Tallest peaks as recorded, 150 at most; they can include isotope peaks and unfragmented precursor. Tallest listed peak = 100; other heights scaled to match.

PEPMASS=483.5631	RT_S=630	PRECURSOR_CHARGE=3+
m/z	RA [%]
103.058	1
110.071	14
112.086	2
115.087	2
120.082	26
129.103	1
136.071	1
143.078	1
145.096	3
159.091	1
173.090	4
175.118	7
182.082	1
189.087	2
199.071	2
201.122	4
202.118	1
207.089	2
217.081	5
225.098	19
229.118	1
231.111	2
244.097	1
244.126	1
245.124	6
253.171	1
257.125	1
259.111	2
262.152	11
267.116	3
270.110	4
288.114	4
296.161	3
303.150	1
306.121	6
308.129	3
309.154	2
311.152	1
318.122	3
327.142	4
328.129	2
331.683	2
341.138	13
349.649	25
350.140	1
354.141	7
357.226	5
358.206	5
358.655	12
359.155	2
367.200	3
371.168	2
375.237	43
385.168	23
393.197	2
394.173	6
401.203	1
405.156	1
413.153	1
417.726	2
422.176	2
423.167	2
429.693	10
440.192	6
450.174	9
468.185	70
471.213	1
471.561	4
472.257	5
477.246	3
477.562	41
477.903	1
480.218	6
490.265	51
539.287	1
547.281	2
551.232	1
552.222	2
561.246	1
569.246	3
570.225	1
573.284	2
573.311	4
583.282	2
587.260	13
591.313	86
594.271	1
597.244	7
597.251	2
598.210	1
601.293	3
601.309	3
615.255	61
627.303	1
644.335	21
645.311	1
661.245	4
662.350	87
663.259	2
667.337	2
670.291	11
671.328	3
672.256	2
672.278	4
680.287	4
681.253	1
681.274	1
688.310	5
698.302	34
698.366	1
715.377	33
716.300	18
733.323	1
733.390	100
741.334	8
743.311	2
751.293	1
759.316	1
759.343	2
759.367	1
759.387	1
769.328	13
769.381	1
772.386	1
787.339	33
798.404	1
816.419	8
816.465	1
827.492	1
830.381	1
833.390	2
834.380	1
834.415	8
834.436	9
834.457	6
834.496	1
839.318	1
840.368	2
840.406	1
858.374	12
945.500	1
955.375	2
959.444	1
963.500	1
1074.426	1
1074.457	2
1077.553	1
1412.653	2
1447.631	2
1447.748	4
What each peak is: 175.118 y1+, 262.152 y2+, 375.237 y3+, 490.265 y4+, 591.313 y5+, 296.161 y5++, 662.350 y6+, 331.683 y6++, 733.390 y7+, 367.200 y7++, 834.436 y8+, 417.726 y8++, 225.098 b2+, 354.141 b3+, 468.185 b4+, 615.255 b5+, 308.129 b5++, 716.300 b6+, 358.655 b6++, 787.339 b7+, 394.173 b7++, 858.374 b8+, 429.693 b8++, 480.218 b9++, 1074.457 b10+, 594.271 b11++, 245.124 y2-NH3+, 357.226 y3-H2O+, 358.206 y3-NH3+, 472.257 y4-H2O+, 573.311 y5-H2O+, 644.335 y6-H2O+, 715.377 y7-H2O+, 816.419 y8-H2O+, 963.500 y9-H2O+, 1077.553 y10-H2O+, 207.089 b2-H2O+, 450.174 b4-H2O+, 597.244 b5-H2O+, 698.302 b6-H2O+, 349.649 b6-H2O++, 350.140 b6-NH3++, 769.328 b7-H2O+, 385.168 b7-H2O++, 840.368 b8-H2O+, 471.213 b9-H2O++, 440.192 a4+, 587.260 a5+, 688.310 a6+, 759.343 a7+, 830.381 a8+, 477.562 p-H2O+++, 145.096 int TA-CO, 173.090 int TA, 189.087 int SE-CO, 199.071 int SE-H2O, 201.122 int LS, 217.081 int SE, 229.118 int DL, 244.097 int EN, 244.126 int TAA, 359.155 int AATD, 401.203 int ATDL, 110.071 immonium H, 112.086 immonium R-NH3, 120.082 immonium F, 477.903 p-H2O+++ 13C
Call: HSENFTAATDLSR
Est. probability: 99%
Next best: none
PTMs: none
Chemical formula: C60H93N19O23
Explained intensity: 85%
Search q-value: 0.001
Taxon: Homo sapiens
Observed mass: 1447.667 Da

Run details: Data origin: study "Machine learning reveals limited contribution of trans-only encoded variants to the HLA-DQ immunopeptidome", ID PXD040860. The sample material stems from Homo sapiens. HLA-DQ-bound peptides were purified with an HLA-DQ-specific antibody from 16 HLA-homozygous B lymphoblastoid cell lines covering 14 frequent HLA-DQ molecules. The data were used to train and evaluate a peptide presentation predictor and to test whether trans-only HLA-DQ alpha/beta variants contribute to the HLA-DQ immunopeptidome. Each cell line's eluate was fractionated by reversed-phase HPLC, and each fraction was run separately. Experimental condition: run type: fraction series; strain: IHW09060; material: HLA-homozygous B lymphoblastoid cells; medium: RPMI with 15% fetal bovine serum and sodium pyruvate; extract: HLA-DQ-bound peptides (SPVL3 antibody affinity eluate); fraction: RP-HPLC fraction 18. There was no protease digestion in this experiment. The spectra were recorded on TripleTOF 5600.